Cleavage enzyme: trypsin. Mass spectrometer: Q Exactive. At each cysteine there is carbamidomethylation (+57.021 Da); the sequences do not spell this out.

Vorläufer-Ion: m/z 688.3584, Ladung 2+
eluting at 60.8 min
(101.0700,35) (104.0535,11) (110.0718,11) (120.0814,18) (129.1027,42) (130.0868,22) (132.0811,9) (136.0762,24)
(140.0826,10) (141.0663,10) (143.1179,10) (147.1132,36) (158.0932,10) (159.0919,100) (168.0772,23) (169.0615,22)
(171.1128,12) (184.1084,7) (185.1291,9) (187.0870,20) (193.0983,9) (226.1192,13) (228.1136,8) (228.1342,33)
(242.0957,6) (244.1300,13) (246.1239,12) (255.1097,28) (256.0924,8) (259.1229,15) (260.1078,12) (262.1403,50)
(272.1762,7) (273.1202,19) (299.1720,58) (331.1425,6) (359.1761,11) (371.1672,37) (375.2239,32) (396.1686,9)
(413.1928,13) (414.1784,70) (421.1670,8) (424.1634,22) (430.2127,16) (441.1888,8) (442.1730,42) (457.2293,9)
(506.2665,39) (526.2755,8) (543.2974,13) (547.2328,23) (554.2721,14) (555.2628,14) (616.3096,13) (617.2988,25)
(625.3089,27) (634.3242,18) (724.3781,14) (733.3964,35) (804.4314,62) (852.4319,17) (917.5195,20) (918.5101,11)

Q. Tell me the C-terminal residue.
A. Lysine (K).

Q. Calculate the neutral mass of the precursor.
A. First m/z − 1.00728, then × 2: 1374.702 Da.

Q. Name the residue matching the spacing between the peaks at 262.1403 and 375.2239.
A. The match is leucine or isoleucine (L/I): gap 113.0836, residue mass 113.0841.

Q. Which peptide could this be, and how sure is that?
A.
- QGSWLAVQMLDK, secure, 99%

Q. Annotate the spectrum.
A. a1 (101.07), M immonium (104.05), y1-H2O (129.10), y1-NH3 (130.09), int(AV-CO) (143.12), y1 (147.11), a2 (158.09), W immonium (159.09), b2-H2O (168.08), b2-NH3 (169.06), int(AV) (171.11), int(LA) (185.13), int(VQ) (228.13), y2-H2O (244.13), b3-H2O (255.11), b3-NH3 (256.09), int(QM) (260.11), y2 (262.14), b3 (273.12), int(AVQ) (299.17), int(GSW) (331.14), int(VQM) (359.18), y3 (375.22), int(AVQM) (430.21), b4-H2O (441.19), b4-NH3 (442.17), y4 (506.27), y9-H2O++ (543.30), b5-H2O (554.27), b5-NH3 (555.26), y5-H2O (616.31), y5-NH3 (617.30), b6-H2O (625.31), y5 (634.32), b7-H2O (724.38), y6 (733.40), y7 (804.43), b8-H2O (852.43), y8 (917.52)

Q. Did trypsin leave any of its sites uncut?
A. No site was missed.

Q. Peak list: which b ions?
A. b3.

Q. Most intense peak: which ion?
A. m/z 159.0919, ion W immonium, the immonium ion of tryptophan.